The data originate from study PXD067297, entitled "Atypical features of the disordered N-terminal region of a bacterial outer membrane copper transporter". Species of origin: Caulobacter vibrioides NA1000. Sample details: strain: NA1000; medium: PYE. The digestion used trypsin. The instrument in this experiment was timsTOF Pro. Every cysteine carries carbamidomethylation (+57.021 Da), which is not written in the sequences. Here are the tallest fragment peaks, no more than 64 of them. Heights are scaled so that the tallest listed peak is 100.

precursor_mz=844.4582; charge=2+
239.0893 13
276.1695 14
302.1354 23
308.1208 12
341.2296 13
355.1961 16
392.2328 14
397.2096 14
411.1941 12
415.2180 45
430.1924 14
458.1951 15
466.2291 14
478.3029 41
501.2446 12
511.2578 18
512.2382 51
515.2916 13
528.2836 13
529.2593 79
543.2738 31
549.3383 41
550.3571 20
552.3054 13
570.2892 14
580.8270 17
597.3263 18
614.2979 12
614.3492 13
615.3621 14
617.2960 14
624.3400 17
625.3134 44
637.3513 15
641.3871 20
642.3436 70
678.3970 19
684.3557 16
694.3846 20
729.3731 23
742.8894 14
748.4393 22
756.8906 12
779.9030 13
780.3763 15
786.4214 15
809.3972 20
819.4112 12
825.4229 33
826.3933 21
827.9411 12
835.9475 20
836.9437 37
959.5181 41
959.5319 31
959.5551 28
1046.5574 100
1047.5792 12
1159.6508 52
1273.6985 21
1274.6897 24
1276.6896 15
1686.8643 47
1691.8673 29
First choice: VSDLNLSNPAQAALFK
Match confidence: 0.99
Modifications: none; Chemical formula: C75H122N20O24; Matched intensity: 55%; Cleavages seen: 8 of 15; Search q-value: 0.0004; Taxon: Caulobacter vibrioides; Order not shown by the fragments: V1-D3, N8-P9, A10-Q11, A13-K16
What each peak is: 276.1695 y2-H2O; 302.1354 b3; 397.2096 b4-H2O; 415.2180 b4; 430.1924 internal SDLN; 478.3029 y4; 511.2578 b5-H2O; 512.2382 b5-NH3; 529.2593 b5; 549.3383 y5; 614.3492 a6; 624.3400 b6-H2O; 625.3134 b6-NH3; 637.3513 y12++; 642.3436 b6; 729.3731 b7; 742.8894 y14-NH3++; 748.4393 y7; 786.4214 y15-NH3++; 825.4229 b8-H2O; 826.3933 b8-NH3; 835.9475 prec-NH3++; 959.5319 y9; 1046.5574 y10; 1159.6508 y11; 1273.6985 y12